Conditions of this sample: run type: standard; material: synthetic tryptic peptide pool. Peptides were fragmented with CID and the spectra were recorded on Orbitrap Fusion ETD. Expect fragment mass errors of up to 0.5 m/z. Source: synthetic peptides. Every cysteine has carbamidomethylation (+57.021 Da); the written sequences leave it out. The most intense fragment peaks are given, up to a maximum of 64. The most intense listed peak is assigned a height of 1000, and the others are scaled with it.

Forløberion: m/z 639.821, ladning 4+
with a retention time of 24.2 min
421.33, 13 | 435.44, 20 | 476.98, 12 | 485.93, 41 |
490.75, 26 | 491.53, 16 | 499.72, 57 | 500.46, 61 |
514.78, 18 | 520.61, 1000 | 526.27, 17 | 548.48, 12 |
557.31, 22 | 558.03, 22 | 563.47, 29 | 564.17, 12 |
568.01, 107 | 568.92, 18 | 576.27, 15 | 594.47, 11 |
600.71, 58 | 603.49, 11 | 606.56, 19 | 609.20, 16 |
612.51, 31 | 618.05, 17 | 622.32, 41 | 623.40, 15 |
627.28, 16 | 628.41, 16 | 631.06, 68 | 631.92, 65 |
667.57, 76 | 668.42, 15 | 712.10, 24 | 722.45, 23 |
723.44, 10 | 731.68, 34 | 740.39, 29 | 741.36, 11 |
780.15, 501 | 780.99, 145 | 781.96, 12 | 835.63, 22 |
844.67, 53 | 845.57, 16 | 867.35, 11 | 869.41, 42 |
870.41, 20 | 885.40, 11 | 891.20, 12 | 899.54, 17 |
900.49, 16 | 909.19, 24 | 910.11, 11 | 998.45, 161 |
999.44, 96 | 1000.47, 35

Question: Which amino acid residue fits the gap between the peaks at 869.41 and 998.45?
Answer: The separation is 129.04, consistent with glutamate (E) at residue mass 129.04.

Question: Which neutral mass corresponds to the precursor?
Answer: The m/z less the proton mass (1.00728), all multiplied by 4, is 2555.255 Da.

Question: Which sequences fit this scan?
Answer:
  MSHAVTIEEPQAQPQVSQTRYR (high, 99%)

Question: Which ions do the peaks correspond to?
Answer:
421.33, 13 n/a | 435.44, 20 n/a | 476.98, 12 n/a | 485.93, 41 n/a |
490.75, 26 n/a | 491.53, 16 n/a | 499.72, 57 b9^2 | 500.46, 61 n/a |
514.78, 18 n/a | 520.61, 1000 y13^3 | 526.27, 17 n/a | 548.48, 12 n/a |
557.31, 22 n/a | 558.03, 22 n/a | 563.47, 29 n/a | 564.17, 12 n/a |
568.01, 107 y9^2 | 568.92, 18 n/a | 576.27, 15 n/a | 594.47, 11 n/a |
600.71, 58 n/a | 603.49, 11 n/a | 606.56, 19 n/a | 609.20, 16 n/a |
612.51, 31 b11^2 | 618.05, 17 n/a | 622.32, 41 n/a | 623.40, 15 n/a |
627.28, 16 n/a | 628.41, 16 n/a | 631.06, 68 n/a | 631.92, 65 n/a |
667.57, 76 y11^2 | 668.42, 15 n/a | 712.10, 24 b13^2 | 722.45, 23 n/a |
723.44, 10 n/a | 731.68, 34 n/a | 740.39, 29 b7 | 741.36, 11 b7 M+1 |
780.15, 501 y13^2 | 780.99, 145 n/a | 781.96, 12 n/a | 835.63, 22 n/a |
844.67, 53 y14^2 | 845.57, 16 n/a | 867.35, 11 n/a | 869.41, 42 b8 |
870.41, 20 b8 M+1 | 885.40, 11 n/a | 891.20, 12 n/a | 899.54, 17 n/a |
900.49, 16 n/a | 909.19, 24 n/a | 910.11, 11 n/a | 998.45, 161 b9 |
999.44, 96 b9 M+1 | 1000.47, 35 n/a

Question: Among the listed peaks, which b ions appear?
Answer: b7, b8, b9, b11 and b13.

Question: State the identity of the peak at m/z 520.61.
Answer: The peak at m/z 520.61 is y13^3: the last 13 residues (PQAQPQVSQTRYR), charge 3+.

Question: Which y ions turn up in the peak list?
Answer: y9, y11, y13 and y14.